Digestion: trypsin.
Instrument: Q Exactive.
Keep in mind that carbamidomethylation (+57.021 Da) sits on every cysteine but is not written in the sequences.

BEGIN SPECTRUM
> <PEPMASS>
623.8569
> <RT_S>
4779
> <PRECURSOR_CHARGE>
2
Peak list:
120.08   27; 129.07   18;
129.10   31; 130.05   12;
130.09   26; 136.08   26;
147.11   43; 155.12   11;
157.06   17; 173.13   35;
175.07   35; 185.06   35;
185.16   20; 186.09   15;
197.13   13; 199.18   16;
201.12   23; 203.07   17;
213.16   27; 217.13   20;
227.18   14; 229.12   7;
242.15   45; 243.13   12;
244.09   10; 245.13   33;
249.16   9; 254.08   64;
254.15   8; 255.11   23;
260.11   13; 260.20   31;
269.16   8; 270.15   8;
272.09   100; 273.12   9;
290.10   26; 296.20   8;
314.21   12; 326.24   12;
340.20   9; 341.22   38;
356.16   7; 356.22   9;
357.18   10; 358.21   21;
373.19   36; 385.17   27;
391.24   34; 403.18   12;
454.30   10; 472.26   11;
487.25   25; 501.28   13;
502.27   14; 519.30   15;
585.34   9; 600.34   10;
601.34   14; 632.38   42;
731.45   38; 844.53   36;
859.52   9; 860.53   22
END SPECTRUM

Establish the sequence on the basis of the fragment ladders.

Precursor m/z 623.8569 at 2+ works out to 1245.699 Da neutral mass.

y series read C-terminus first; origin at water plus a proton (19.018):
y1 147.11: +128.09 = K
y2 260.20: +113.09 = L/I
y3 391.24: +131.04 = M
y4 519.30: +128.06 = Q
y5 632.38: +113.08 = L/I
y6 731.45: +99.07 = V
y7 844.53: +113.08 = L/I
Delta mass, final y ion to intact peptide (MH+): 402.18 = a gap (residues unknown)

Series: b; read from: N-terminus; start: a proton (1.007):
b2 203.07: +202.06 = a gap that may be A + M, or D + S (this step gives no order)
b3 290.10: +87.03 = S
b4 403.18: +113.08 = L/I

Putting the steps together: [gap 202.06]SLLVLQMLK. This is not a full sequence. L stands for leucine or isoleucine, which have the same mass.

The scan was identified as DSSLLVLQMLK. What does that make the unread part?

202.06: DS, 202.059 by calculation
Total: 1245.700 Da calculated, 1245.699 Da from the precursor.

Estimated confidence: 99%
Fragment assignments: 272.09 is b3-H2O | 147.11 is y1 | 632.38 is y5 | 341.22 is internal VLQ | 731.45 is y6 | 844.53 is y7 | 373.19 is internal LQM | 185.06 is b2-H2O | 175.07 is a2 | 391.24 is y3 | 129.10 is y1-H2O | 260.20 is y2 | 385.17 is b4-H2O | 130.09 is y1-NH3 | 290.10 is b3 | 203.07 is b2 | 519.30 is y4 | 502.27 is y4-NH3 | 501.28 is y4-H2O | 403.18 is b4 | 314.21 is internal SLL | 326.24 is internal LLV | 472.26 is internal VLQM | 454.30 is internal LVLQ | 296.20 is internal SLL-H2O